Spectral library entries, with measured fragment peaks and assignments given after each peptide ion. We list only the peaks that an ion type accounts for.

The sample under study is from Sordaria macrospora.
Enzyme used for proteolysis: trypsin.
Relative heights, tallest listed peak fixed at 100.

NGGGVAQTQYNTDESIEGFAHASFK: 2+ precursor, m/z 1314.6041
[200.102,10] internal AQ
[269.088,9] b4-NH3
[286.114,39] b4
[357.188,21] a5
[368.156,30] b5-NH3
[381.213,35] y3
[385.183,21] b5
[439.192,36] b6-NH3
[452.251,44] y4
[456.220,12] b6
[567.254,21] b7-NH3
[584.281,15] b7
[589.309,64] y5
[660.347,52] y6
[667.315,9] b8-H2O
[668.302,16] b8-NH3
[685.326,13] b8
[796.368,10] b9-NH3
[807.417,17] y7
[813.388,12] b9
[864.437,87] y8
[958.433,8] b10-H2O
[959.430,16] b10-NH3
[993.478,61] y9
[1106.566,26] y10
[1193.592,51] y11
[1304.611,16] y12-H2O
[1306.094,18] parent-NH3^2
[1306.583,33] b13
[1322.628,55] y12
[1437.657,41] y13
[1538.704,25] y14
[1539.718,36] y14+i
[1634.729,15] y15-H2O
[1652.764,80] y15
[1798.814,14] y16-NH3
[1815.844,35] y16
[1925.869,17] y17-H2O
[1926.837,25] y17-NH3
[1943.882,28] y17
[2044.927,100] y18
[2155.961,34] y19-NH3
[2172.969,18] y19
[2244.000,28] y20
P(correct): 99%

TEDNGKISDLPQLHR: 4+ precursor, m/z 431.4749
[156.592,1] y2^2
[175.118,16] y1
[186.123,3] internal GK
[201.124,2] internal IS
[203.066,2] internal SD
[203.103,25] a2
[213.086,2] b2-H2O
[226.118,7] internal PQ
[231.097,8] b2
[251.150,2] internal LH
[295.150,1] y2-NH3
[312.177,13] y2
[316.149,3] internal ISD
[425.261,27] y3
[476.264,2] internal PQLH
[483.256,2] y8^2
[536.293,7] y4-NH3
[553.321,25] y4
[633.343,4] y5-NH3
[650.373,100] y5
[763.449,13] y6
[942.413,1] b9-H2O
[960.427,6] b9
[965.502,4] y8
[1055.507,1] b10-H2O
[1073.496,1] b10
P(correct): 99%

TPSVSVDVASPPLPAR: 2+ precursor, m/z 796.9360
[159.113,5] internal SV-CO
[167.082,2] internal PS-H2O
[171.113,14] a2
[175.119,5] y1
[185.091,3] internal PS
[187.107,4] internal SV
[199.107,22] b2
[256.129,2] internal ASP
[266.150,9] internal PSV-H2O
[268.129,24] b3-H2O
[274.140,2] internal SVS
[284.159,5] internal PSV
[286.139,14] b3
[326.181,3] y3-NH3
[343.209,17] y3
[353.181,6] internal ASPP
[357.213,11] a4
[367.197,20] b4-H2O
[371.192,4] internal PSVS
[385.207,11] b4
[401.201,2] internal VSVD
[454.227,12] b5-H2O
[470.258,2] internal PSVSV
[472.240,9] b5
[543.314,3] a6
[571.307,3] b6
[633.373,6] y6-NH3
[650.398,66] y6
[668.322,4] b7-H2O
[686.335,14] b7
[737.430,42] y7
[767.386,3] b8-H2O
[785.403,4] b8
[808.469,61] y8
[838.429,2] b9-H2O
[856.448,1] b9
[907.537,32] y9
[925.453,2] b10-H2O
[943.468,2] b10
[1022.563,72] y10
[1121.631,33] y11
[1190.644,3] y12-H2O
[1208.664,100] y12
[1307.728,15] y13
[1376.743,2] y14-H2O
[1394.760,25] y14
P(correct): 99%

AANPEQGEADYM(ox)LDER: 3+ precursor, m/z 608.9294
[136.076,92] imm. Y
[143.082,21] b2
[175.119,26] y1
[186.087,9] internal AN
[187.071,18] internal GE
[199.108,13] internal PE-CO
[212.103,11] internal NP
[227.103,21] internal PE
[257.124,17] b3
[258.109,6] internal EQ
[304.162,100] y2
[355.163,26] internal PEQ
[419.188,33] y3
[532.274,67] y4
[541.223,10] internal PEQGE
[611.276,7] b6
[615.308,35] y5-CH4SO
[668.297,5] b7
[679.308,47] y5
[778.373,25] y6-CH4SO
[797.338,11] b8
[842.374,29] y6
[957.396,23] y7
[964.438,19] y8-CH4SO
[983.395,14] b10
[1028.443,22] y8
[1214.485,5] y10
P(correct): 99%